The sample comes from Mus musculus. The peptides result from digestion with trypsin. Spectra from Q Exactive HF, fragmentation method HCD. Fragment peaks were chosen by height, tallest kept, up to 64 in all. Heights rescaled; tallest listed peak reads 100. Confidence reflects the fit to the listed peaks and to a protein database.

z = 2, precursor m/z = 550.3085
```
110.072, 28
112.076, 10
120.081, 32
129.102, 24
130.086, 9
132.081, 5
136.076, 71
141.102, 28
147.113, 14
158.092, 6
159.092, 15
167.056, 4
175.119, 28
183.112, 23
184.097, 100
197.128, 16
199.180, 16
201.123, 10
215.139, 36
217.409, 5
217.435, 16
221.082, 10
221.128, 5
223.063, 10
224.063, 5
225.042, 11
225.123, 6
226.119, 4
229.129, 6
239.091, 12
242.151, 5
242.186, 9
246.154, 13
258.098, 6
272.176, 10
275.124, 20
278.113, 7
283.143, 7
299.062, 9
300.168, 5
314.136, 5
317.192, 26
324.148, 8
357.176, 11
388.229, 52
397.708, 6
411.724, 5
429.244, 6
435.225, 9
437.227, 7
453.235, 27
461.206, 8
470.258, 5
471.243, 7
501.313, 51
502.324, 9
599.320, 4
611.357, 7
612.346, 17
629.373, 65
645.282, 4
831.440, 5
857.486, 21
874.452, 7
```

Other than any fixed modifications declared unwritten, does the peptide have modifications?
Yes. The peptide carries the following: succinylation on K3.

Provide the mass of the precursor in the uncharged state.
Taking the proton mass 1.00728 off the m/z and then multiplying by 2 gives 1098.602 Da.

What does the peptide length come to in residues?
It contains 9 residues.

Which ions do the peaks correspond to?
y1 175.119 | y2 246.154 | y3 317.192 | y4 388.229 | y5 501.313 | y6 629.373 | y7 857.486 | y7++ 429.244 | b3 471.243 | y1-NH3 158.092 | y2-NH3 229.129 | y3-NH3 300.168 | y6-NH3 612.346 | b2-H2O 225.123 | b3-H2O 453.235 | a2 215.139 | int. LK[+100.0160]Q 470.258

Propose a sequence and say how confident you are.
ELK[+100.0160]QLAAAR, near certain, 99%

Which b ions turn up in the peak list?
b3.

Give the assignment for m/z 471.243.
The peak at m/z 471.243 is assigned to b3, which represents the first 3 residues (ELK), charge 1+.